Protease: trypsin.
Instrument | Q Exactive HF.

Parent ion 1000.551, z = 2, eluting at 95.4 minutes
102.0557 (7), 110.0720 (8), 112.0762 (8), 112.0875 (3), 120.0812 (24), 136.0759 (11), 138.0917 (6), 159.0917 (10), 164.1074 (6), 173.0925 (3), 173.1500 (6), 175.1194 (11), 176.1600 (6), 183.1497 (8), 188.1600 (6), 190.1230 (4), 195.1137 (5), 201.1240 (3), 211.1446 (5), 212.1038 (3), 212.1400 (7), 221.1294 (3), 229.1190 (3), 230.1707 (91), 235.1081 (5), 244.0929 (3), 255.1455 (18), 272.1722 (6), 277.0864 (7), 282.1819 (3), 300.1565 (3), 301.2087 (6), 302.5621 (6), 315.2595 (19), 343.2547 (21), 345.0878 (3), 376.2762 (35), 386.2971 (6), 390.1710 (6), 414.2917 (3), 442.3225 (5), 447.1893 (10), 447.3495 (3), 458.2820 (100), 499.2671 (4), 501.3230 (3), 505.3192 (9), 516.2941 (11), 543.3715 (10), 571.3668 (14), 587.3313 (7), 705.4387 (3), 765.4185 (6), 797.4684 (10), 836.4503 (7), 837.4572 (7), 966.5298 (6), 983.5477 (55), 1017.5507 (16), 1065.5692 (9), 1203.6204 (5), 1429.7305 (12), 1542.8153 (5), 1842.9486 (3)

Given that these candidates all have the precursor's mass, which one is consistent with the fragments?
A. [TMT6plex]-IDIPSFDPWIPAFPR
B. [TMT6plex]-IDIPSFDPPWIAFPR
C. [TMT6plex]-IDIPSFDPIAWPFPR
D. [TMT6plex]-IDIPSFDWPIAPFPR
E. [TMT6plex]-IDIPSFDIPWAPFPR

D. Compare the matched b and y ions: 10 for A, 9 for B, 10 for C, 13 for D and 11 for E.

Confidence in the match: 0.99
Fragment matches: y1 at 175.1194; y2 at 272.1722; y4 at 516.2941; y5 at 587.3313; y7 at 797.4684; y8 at 983.5477; y12 at 1429.7305; y13 at 1542.8153; b1 at 343.2547; b2 at 458.2820; b3 at 571.3668; b7 at 1017.5507; b8 at 1203.6204; y2-NH3 at 255.1455; y4-NH3 at 499.2671; y8-NH3 at 966.5298; a1 at 315.2595; a3 at 543.3715; int(IP-CO) at 183.1497; int(DI-CO) at 201.1240; int(IP) at 211.1446; int(DI) at 229.1190; int(SF) at 235.1081; int(PIA) at 282.1819; int(PSFD) at 447.1893; immonium R-NH3 at 112.0875; immonium F at 120.0812; immonium W at 159.0917; cleaved tag at 230.1707